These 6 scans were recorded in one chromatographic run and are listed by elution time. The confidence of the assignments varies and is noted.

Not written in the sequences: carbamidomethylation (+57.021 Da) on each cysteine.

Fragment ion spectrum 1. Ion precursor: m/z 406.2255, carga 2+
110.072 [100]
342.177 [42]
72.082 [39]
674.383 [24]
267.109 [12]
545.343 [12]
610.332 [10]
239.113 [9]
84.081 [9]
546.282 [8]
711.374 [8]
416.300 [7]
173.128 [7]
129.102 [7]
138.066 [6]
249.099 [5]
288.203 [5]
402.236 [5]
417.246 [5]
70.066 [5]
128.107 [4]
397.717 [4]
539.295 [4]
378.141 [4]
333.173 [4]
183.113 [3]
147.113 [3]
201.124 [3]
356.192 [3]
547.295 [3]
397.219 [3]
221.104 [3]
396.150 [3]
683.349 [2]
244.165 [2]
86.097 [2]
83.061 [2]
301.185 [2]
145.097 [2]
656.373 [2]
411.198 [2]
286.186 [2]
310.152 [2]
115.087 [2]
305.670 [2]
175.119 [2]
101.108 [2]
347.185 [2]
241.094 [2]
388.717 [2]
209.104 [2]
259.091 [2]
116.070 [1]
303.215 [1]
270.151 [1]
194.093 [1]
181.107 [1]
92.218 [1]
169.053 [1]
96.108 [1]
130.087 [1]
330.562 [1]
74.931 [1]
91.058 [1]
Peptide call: VTAHTGPK isolated at M+1
Certainty: probable, 90%
Other possibilities: none found
PTMs: none
Elemental formula: C35H59N11O11
Backbone bonds with an ion: 7 of 7
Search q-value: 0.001
Precursor neutral mass: 810.436 Da (M+1 peak)
Marked peaks:
mz,ion
110.072,immonium H
72.082,immonium V
610.332,y6
239.113,int. HT
84.081,immonium K-NH3
711.374,y7
173.128,a2
129.102,y1-H2O
402.236,y4
70.066,immonium P
539.295,y5
183.113,b2-H2O
147.113,y1
201.124,b2
356.192,y7++
397.219,precursor-NH3++
221.104,int. HT-H2O
244.165,y2
301.185,y3
411.198,int. TAHT
310.152,int. TAH
305.670,y6++
101.108,immonium K
347.185,y7-H2O++
209.104,int. AH
270.151,y5++
181.107,int. AH-CO
130.087,y1-NH3

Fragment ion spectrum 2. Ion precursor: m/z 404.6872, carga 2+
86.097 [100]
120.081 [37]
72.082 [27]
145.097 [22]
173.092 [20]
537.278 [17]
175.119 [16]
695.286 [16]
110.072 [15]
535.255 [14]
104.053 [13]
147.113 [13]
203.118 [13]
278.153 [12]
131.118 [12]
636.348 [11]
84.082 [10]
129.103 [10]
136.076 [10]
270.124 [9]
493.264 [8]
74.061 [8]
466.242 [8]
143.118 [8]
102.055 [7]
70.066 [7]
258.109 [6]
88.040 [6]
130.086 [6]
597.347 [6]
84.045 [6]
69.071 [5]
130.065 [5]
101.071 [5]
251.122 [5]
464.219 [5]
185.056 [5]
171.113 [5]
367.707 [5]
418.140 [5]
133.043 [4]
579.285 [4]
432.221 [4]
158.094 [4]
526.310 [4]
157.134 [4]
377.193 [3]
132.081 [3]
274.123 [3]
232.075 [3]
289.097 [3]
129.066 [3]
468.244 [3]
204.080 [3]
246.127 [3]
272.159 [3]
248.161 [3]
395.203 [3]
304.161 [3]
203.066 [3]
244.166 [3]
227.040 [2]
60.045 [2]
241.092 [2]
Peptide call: ICAGEMK
Certainty: probable, 85%
Other possibilities: none found
PTMs: only the fixed ones
Elemental formula: C32H57N9O11S2
Backbone bonds with an ion: 5 of 6
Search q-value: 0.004
Precursor neutral mass: 807.360 Da
Marked peaks:
mz,ion
86.097,immonium L/I
695.286,y6
535.255,y5
104.053,immonium M
147.113,y1
278.153,y2
84.082,immonium K-NH3
129.103,y1-H2O
102.055,immonium E
258.109,int. AGE
130.086,y1-NH3
84.045,immonium E-H2O
464.219,y4
418.140,int. CAGE
133.043,immonium C(cam)
274.123,b2
289.097,int. CAG
246.127,a2

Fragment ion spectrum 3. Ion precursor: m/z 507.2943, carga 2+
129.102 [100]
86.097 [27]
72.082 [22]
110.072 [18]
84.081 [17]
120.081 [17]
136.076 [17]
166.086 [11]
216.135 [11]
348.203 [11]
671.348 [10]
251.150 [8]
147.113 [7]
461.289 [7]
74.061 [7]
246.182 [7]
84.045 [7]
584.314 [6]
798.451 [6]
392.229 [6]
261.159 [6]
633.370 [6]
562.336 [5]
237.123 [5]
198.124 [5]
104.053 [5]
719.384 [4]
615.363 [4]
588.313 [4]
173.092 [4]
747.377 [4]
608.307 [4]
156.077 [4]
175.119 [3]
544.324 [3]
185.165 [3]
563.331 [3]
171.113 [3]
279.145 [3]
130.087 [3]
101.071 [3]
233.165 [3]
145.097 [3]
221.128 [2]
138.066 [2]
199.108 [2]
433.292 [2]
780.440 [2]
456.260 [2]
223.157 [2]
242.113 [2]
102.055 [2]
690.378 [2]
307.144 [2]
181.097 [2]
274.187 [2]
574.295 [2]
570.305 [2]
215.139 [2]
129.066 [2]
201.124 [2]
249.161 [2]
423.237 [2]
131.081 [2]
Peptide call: SKPIHLTAF
Certainty: likely, 75%
Other possibilities: none found
Precursor neutral mass: 1012.574 Da
Marked peaks:
mz,ion
86.097,immonium L/I
110.072,immonium H
84.081,immonium K-NH3
120.081,immonium F
166.086,y1
216.135,b2
348.203,int. PIH
461.289,int. PIHL
74.061,immonium T
798.451,y7
633.370,int. PIHLTA
562.336,int. PIHLT
237.123,y2
198.124,b2-H2O
588.313,y5
563.331,b5
199.108,b2-NH3
780.440,y7-H2O
570.305,y5-H2O
423.237,int. HLTA

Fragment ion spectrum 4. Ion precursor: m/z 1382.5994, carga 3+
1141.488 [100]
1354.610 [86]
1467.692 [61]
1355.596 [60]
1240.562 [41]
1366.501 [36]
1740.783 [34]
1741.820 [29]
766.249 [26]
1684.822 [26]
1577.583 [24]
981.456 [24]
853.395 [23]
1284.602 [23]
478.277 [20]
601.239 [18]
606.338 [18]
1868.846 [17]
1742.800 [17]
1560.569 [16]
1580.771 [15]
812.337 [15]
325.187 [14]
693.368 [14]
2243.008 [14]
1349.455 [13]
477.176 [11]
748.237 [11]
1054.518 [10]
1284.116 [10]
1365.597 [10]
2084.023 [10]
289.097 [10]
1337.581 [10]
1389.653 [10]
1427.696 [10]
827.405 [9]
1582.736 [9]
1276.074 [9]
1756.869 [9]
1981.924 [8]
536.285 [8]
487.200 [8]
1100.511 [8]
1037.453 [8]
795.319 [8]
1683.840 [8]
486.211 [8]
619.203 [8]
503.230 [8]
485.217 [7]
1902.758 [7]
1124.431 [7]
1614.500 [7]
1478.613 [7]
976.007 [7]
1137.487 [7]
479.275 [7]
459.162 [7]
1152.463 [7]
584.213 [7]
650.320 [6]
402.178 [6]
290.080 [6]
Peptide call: SCGTACEPTCQNPNPQVCTLQCILNVCQCSQGFVR isolated at M+2
Certainty: probable, 95%
Other possibilities: none found
PTMs: only the fixed ones
Elemental formula: C165H267N53O58S7
Backbone bonds with an ion: 18 of 34
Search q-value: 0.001
Precursor neutral mass: 4144.776 Da (M+2 peak)
Marked peaks:
mz,ion
1141.488,y9
1354.610,y11
1467.692,y12
1240.562,y10
1366.501,b12
1740.783,y14
766.249,b7
1577.583,b14
981.456,y8
853.395,y7
478.277,y4
601.239,int. PTCQN
606.338,y5
1868.846,y15
1560.569,b14-NH3
1580.771,y13
325.187,int. PQV
693.368,y6
2243.008,y18
1349.455,b12-NH3
477.176,b5
748.237,b7-H2O
1284.116,y21++
289.097,int. CQ
1337.581,y11-NH3
1389.653,y23++
1981.924,y16
536.285,int. PNPQV
487.200,int. PTCQ
619.203,b6-H2O
503.230,int. CTLQ
485.217,int. PQVC
459.162,b5-H2O
402.178,int. LQC
290.080,int. CE

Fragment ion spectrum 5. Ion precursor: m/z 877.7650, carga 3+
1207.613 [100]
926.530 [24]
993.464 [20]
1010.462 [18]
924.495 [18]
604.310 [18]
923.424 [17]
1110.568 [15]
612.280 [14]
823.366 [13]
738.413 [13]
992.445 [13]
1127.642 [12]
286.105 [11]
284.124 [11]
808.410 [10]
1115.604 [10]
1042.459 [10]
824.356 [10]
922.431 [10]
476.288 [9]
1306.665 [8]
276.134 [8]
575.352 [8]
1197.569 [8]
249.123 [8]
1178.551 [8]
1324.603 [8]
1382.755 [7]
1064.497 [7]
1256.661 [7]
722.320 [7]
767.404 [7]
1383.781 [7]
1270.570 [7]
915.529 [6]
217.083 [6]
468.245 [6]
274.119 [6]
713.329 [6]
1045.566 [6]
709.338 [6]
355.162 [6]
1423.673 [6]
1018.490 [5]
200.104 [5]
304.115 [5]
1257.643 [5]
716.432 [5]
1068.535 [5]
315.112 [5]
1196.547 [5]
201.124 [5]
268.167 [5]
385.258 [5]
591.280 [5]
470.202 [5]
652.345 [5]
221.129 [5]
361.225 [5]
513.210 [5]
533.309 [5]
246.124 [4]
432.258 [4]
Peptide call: VPGCPTPVDSWQVPGEWYVSTLR isolated at M+1
Certainty: confident, 98%
Other possibilities: none found
PTMs: only the fixed ones
Elemental formula: C120H176N30O35S
Backbone bonds with an ion: 13 of 22
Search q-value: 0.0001
Precursor neutral mass: 2630.273 Da (M+1 peak)
Marked peaks:
mz,ion
1207.613,y10
1010.462,b10
924.495,y7
604.310,y10++
923.424,b9
1110.568,y9
612.280,b6
738.413,y6
992.445,b10-H2O
284.124,int. PGE
808.410,b8
476.288,y4
1306.665,y11
575.352,y5
1178.551,b11-H2O
1324.603,b12
274.119,int. SW
713.329,int. PVDSWQ
709.338,b7
1423.673,b13
315.112,int. PGC
1196.547,b11
470.202,int. PGEW
513.210,int. PGCPT
246.124,int. SW-CO

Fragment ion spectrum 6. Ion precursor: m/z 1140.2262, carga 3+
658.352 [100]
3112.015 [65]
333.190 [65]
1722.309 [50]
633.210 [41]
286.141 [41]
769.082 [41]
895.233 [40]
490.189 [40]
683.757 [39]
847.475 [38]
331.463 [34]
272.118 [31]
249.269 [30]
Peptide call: ADVLSCVDTFYFYSGIASDLLGQHVPLDASR isolated at M+2
Certainty: possible, 60%
Other possibilities: none found
Precursor neutral mass: 3417.657 Da (M+2 peak)
Marked peaks:
mz,ion
658.352,y6
333.190,y3
286.141,b3

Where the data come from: The sample was digested using trypsin. Fragmentation: HCD.